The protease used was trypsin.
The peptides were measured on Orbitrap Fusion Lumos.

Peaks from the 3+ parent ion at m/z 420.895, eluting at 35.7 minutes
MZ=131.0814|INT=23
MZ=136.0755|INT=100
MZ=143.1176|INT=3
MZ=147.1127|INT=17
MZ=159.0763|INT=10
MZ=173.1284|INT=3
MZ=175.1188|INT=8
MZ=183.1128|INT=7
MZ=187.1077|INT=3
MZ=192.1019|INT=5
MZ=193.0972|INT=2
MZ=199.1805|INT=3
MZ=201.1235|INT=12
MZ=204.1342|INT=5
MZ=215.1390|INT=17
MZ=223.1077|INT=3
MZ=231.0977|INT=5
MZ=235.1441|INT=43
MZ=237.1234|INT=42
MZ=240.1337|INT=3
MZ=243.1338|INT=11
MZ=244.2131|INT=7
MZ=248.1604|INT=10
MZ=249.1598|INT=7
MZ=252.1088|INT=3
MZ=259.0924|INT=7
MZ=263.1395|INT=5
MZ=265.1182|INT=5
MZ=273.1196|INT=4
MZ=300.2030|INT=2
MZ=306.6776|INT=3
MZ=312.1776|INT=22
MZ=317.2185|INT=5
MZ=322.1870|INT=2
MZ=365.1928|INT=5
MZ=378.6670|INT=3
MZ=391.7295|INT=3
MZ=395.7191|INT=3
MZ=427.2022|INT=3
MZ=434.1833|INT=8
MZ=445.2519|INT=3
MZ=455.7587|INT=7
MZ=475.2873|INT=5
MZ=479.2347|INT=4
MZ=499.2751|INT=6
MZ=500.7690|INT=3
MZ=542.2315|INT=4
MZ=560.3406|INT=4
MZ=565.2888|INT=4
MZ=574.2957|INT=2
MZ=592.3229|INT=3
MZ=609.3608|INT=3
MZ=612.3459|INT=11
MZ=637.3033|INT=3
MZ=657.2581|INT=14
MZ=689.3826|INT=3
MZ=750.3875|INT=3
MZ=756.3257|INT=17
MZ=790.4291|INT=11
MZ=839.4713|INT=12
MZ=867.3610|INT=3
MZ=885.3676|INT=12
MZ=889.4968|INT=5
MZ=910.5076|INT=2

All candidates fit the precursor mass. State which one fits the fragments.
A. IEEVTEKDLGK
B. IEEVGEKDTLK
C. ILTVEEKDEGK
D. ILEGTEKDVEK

IEEVTEKDLGK, choice A.

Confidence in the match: 99%
Assignments:
* 147.1127 = y1
* 187.1077 = y2-NH3
* 204.1342 = y2
* 215.1390 = a2
* 243.1338 = b2
* 317.2185 = y3
* 395.7191 = y7²⁺
* 445.2519 = y8²⁺
* 500.7690 = y9-H2O²⁺
* 560.3406 = y5
* 565.2888 = y10-H2O²⁺
* 574.2957 = y10²⁺
* 689.3826 = y6
* 790.4291 = y7
* 889.4968 = y8